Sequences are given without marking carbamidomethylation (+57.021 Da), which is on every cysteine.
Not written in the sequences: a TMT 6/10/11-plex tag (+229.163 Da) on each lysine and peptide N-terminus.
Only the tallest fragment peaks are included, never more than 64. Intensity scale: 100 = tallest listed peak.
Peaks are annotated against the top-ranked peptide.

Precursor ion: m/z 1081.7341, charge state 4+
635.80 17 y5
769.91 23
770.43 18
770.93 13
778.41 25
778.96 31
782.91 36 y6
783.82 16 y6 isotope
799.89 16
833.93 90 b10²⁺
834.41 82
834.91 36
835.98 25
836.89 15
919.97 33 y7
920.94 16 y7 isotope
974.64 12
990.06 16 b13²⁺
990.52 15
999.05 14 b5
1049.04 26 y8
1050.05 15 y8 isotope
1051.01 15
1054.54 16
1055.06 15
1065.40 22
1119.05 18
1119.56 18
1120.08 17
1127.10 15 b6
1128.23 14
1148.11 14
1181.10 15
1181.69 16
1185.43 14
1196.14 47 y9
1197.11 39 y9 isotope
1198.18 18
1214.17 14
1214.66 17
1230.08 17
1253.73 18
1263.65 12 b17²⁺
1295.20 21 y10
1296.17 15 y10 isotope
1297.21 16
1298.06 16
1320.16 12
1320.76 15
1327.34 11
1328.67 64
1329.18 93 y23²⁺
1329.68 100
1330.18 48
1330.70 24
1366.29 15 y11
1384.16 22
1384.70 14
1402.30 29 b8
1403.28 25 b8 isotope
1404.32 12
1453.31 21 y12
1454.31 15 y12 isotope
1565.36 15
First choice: QYWEYQFQHQPSQEECEGSSLSAVFEHFAMMQR 0.99
Elemental formula: C188[13C]4H272N49[15N]O59S3
Theoretical neutral mass: 4322.9087 Da
Precursor error: -0.3 ppm
Intensity explained: 40%
Bonds covered: 14 of 32
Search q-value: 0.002
Protein's organism: Homo sapiens
Precursor neutral mass: 4322.907 Da
Order taken from the database: Q1-Y5, F7-Q8, H9-Q10, P11-Q13, E14-E17, G18-L21, A29-R33

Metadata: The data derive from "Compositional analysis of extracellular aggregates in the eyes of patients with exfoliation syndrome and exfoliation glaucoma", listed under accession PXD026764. The sample was sourced from Homo sapiens. Experimental condition: material: lens capsule; fraction: 29% acetonitrile elution step. Peptides were generated by digestion with trypsin. Instrument: Orbitrap Fusion (fragmentation by CID). Fragment masses are of low resolution, good to about 0.5 m/z.